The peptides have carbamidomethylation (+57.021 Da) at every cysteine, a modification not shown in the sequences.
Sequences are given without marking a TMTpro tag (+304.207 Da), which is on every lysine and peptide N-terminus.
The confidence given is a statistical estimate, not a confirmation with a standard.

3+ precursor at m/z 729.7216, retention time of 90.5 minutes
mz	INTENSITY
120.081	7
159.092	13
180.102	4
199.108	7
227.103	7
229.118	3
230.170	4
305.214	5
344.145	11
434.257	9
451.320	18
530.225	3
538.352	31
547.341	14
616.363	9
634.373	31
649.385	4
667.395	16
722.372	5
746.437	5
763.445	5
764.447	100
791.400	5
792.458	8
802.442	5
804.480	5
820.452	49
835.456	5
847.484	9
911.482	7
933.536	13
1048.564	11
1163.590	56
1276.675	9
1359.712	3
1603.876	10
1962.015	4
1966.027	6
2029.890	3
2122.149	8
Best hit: ELSWLDDLM[Oxidation]PESK
Assignment confidence: near certain, 99%
Mods: oxidation on M9; Matched intensity: 87%; Backbone bonds with an ion: 12 of 12; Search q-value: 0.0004; Order not fixed by the main ion series: none
Peak assignments:
- 764.447: y4
- 1163.590: b7
- 820.452: b4
- 634.373: b3
- 538.352: y2
- 451.320: y1
- 667.395: y3
- 547.341: b2
- 159.092: immonium W
- 933.536: b5
- 1048.564: b6
- 344.145: int LDD
- 616.363: b3-H2O
- 434.257: b1
- 847.484: y5-CH4SO
- 1276.675: b8
- 792.458: a4
- 199.108: int PE-CO
- 227.103: int PE
- 911.482: y5
- 746.437: y4-H2O
- 305.214: whole tag
- 802.442: b4-H2O
- 649.385: y3-H2O
- 1359.712: b9-CH4SO
- 229.118: int LD
- 530.225: int WLDD

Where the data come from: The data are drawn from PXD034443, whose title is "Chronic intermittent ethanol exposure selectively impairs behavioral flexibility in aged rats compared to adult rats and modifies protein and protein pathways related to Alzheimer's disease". The sample was sourced from Rattus norvegicus. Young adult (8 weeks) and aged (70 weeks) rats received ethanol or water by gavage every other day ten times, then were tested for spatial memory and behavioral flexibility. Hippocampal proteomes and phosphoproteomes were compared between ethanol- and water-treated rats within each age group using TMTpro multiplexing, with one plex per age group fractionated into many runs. Conditions of this sample: material: hippocampus; time: aged (70 weeks old at start); tmt mix: ethanol gavage and water gavage rats; fraction: 23. The enzyme used for digestion was trypsin. Instrument | Q Exactive HF.